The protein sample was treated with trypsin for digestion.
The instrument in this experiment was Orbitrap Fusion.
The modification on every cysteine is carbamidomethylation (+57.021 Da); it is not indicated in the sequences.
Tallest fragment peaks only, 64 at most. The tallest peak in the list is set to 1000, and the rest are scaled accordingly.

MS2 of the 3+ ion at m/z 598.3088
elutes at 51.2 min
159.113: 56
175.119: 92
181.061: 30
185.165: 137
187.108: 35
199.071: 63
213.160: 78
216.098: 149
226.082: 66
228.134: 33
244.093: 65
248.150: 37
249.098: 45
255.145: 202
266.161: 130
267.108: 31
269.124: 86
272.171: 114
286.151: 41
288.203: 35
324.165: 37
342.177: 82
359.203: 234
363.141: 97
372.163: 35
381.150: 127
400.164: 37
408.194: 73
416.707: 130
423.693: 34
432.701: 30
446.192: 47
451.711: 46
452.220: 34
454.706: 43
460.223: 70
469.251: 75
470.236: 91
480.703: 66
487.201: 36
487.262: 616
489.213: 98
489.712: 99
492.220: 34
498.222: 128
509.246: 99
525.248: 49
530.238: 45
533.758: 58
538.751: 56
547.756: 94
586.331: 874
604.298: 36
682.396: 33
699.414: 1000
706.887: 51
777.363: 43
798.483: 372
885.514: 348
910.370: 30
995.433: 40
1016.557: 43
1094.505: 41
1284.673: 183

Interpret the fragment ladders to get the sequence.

The precursor at m/z 598.3088, charge 3+, has a neutral mass of 1791.905 Da.

Start at 19.018 (water plus a proton) and follow the y series from the C-terminus:
y1 175.119: +156.101 = R
y2 272.171: +97.052 = P
y3 359.203: +87.032 = S
y4 487.262: +128.059 = Q
y5 586.331: +99.069 = V
y6 699.414: +113.083 = L/I
y7 798.483: +99.069 = V
y8 885.514: +87.031 = S
y9 1016.557: +131.043 = M
y 1284.673: +268.116 = a gap that fits H + M (order open)
Interval from the last y ion to the full peptide (MH+): 508.24 = a gap, left open

With a proton (1.007) as the starting point, the b ladder from the N-terminus reads:
b2 244.093: +243.086 = a gap that fits D + Q, or E + N, or G + W (order open)
b3 381.150: +137.057 = H
b4 509.246: +128.096 = K
b 777.363: +268.117 = a gap that fits H + M (order open)
b 995.433: +218.070 = a gap that fits A + M(+15.99), or M + S (order open)
b 1094.505: +99.072 = V

Sequence with mass gaps: [gap 243.086]HK[gap 268.117]MSVLVQSPR. Leu and Ile weigh the same, so both are written L.

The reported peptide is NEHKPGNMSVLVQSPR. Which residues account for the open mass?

The gap of 243.086 is NE, calculated 243.086.
The gap of 268.117 is PGN, calculated 268.117.
Peptide mass: 1791.905 Da (calculated).

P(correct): 99%
Fragment ions:
159.113 → int. SV-CO
175.119 → y1
185.165 → int. VL-CO
187.108 → int. SV
213.160 → int. VL
216.098 → a2
226.082 → b2-H2O
228.134 → int. VQ
244.093 → b2
249.098 → int. EH-H2O
255.145 → y2-NH3
266.161 → int. HK
267.108 → int. EH
269.124 → int. PGN
272.171 → y2
342.177 → y3-NH3
359.203 → y3
363.141 → b3-H2O
381.150 → b3
400.164 → int. PGNM
446.192 → b8-NH3²⁺
454.706 → b8²⁺
469.251 → y4-H2O
470.236 → y4-NH3
487.262 → y4
489.213 → b9-H2O²⁺
489.712 → b9-NH3²⁺
492.220 → b4-NH3
498.222 → b9²⁺
509.246 → b4
538.751 → b10-H2O²⁺
547.756 → b10²⁺
586.331 → y5
604.298 → b11²⁺
699.414 → y6
706.887 → y13²⁺
777.363 → b7
798.483 → y7
885.514 → y8
995.433 → b9
1016.557 → y9
1094.505 → b10
1284.673 → y12